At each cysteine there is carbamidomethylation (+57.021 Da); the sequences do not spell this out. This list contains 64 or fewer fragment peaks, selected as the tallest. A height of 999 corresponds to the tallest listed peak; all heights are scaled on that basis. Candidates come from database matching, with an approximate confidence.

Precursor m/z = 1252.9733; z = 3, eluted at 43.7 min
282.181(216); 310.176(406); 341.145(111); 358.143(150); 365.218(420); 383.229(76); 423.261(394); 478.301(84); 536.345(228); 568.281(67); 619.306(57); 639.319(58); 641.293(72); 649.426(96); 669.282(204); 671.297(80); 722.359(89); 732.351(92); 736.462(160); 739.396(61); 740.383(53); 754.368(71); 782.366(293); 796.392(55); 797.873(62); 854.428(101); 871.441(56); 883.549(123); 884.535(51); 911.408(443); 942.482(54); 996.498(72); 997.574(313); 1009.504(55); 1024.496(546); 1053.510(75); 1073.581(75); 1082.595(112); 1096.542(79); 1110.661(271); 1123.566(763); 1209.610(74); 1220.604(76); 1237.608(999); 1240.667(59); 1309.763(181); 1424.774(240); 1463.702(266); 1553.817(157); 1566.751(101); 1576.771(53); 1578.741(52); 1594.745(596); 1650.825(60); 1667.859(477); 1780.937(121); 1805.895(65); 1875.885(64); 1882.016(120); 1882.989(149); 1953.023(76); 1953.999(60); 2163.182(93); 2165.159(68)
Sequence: DLSSEHIEIVNPEMPLATINEDAQLNFSLIIYK
Estimated confidence: 99%
Theoretical neutral mass: 3755.8968 Da
Mass error: +0.3 ppm
Share of listed intensity explained: 81%
Protein: DNA-directed RNA polymerase subunit alpha (rpoA, A0AAE7ATW1)
Location: 123-155
Organism: Helicobacter pylori
Fragment assignments:
282.18 internal-PLA
310.18 y2
341.15 internal-NPE
358.14 internal-PEM
383.23 internal-PLAT
423.26 y3
536.35 y4
568.28 internal-PEMPL
619.31 b11++
639.32 internal-PEMPLA
641.29 a6
649.43 y5
669.28 b6
732.35 b13++
736.46 y6
754.37 a7
782.37 b7
797.87 b14++
911.41 b8
996.50 a9
997.57 y8
1024.50 b9
1073.58 y19-NH3++
1110.66 y9
1123.57 b10
1209.61 a11
1237.61 b11
1309.76 y11
1424.77 y12
1463.70 b13
1553.82 y13
1566.75 a14
1594.75 b14
1650.83 y14-NH3
1667.86 y14
1780.94 y15
1805.90 b32++
1882.02 y16
1953.02 y17
2163.18 y19

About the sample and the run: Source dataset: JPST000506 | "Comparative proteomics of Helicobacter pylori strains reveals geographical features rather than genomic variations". Experimental condition: organism: Helicobacter pylori. Proteins were subjected to digestion with trypsin.